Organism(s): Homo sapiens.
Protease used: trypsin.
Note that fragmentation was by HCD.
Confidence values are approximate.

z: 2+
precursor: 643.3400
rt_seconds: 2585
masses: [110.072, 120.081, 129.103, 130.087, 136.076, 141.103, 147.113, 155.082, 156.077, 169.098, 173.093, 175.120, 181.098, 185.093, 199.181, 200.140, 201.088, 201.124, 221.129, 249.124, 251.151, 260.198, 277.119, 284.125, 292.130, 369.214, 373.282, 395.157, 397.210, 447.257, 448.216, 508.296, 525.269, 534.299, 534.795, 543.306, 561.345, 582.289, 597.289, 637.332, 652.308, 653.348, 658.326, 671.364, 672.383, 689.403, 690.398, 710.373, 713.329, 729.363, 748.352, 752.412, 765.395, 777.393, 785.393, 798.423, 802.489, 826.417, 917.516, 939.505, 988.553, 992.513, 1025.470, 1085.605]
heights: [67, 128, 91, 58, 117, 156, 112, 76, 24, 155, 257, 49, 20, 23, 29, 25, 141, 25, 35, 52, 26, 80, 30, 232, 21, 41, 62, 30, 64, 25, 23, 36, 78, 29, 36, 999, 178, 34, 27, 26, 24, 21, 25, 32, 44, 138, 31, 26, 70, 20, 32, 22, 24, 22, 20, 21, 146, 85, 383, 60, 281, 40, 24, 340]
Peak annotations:
147.113  y1+
260.198  y2+
373.282  y3+
561.345  y5+
689.403  y6+
802.489  y7+
917.516  y8+
988.553  y9+
1085.605  y10+
543.306  y10++
201.088  b2+
597.289  b6+
129.103  y1-H2O+
130.087  y1-NH3+
672.383  y6-NH3+
534.299  y10-H2O++
534.795  y10-NH3++
173.093  a2+
141.103  internal-PA-CO
169.098  internal-PA
284.125  internal-PAD
397.210  internal-PADL
525.269  internal-PADLQ
582.289  internal-PADLQG
First choice: AEPADLQGMLLK (highly likely, 90%)
Elemental formula: C56H96N14O18S
Theoretical neutral mass: 1284.6748 Da
Error: -7.2 ppm
Precursor neutral mass: 1284.665 Da